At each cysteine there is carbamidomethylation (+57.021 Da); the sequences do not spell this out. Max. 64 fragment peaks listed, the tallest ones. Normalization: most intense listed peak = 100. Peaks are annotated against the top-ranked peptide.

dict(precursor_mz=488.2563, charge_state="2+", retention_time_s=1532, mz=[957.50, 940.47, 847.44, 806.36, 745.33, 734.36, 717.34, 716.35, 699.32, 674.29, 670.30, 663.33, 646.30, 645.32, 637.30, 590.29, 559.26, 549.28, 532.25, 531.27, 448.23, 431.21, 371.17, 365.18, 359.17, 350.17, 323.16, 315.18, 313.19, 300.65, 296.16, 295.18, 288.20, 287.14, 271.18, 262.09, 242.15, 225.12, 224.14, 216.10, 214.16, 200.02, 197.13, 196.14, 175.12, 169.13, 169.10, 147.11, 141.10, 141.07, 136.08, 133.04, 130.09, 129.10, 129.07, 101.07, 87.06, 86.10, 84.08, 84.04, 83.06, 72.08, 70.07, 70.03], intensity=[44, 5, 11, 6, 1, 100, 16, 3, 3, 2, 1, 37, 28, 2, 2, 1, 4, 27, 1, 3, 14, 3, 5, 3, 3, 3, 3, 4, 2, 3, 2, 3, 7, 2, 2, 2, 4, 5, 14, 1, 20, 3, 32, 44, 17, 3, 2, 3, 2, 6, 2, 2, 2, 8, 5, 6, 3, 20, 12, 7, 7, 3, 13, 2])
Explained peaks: y1 (175.12), y2 (288.20), y3 (448.23), y4 (549.28), y5 (663.33), y6 (734.36), y7 (847.44), b2 (242.15), b3 (313.19), y2-17 (271.18), y3-17 (431.21), y4-18 (531.27), y4-17 (532.25), y5-18 (645.32), y5-17 (646.30), y5-18^2 (323.16), y6-18 (716.35), y6-17 (717.34), y6-17^2 (359.17), b2-18 (224.14), b2-17 (225.12), b3-18 (295.18), b3-17 (296.16), b6-18 (670.30), a1 (101.07), a2 (214.16), int. NT (216.10), int. TC (262.09), int. ANT (287.14), immonium Q-17 (84.04), immonium L/I (86.10), immonium N (87.06), immonium C(cam) (133.04)
Possible sequences:
1. QLANTCIR (99%)
Formula: C39H70N14O13S; Theoretical neutral mass: 974.4967 Da; Matched intensity: 62%; Bonds covered: 7 of 7; Source protein: Cyclic nucleotide-binding domain protein (FUT82_03975, A0A0B7GWG4); Protein positions: 305-312; Precursor neutral mass: 974.498 Da

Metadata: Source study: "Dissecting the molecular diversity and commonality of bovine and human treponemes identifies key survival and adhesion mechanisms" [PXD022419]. Experimental condition: organism: Treponema phagedenis; material: cell pellet. Proteolytic enzyme: trypsin. MS used: Q Exactive.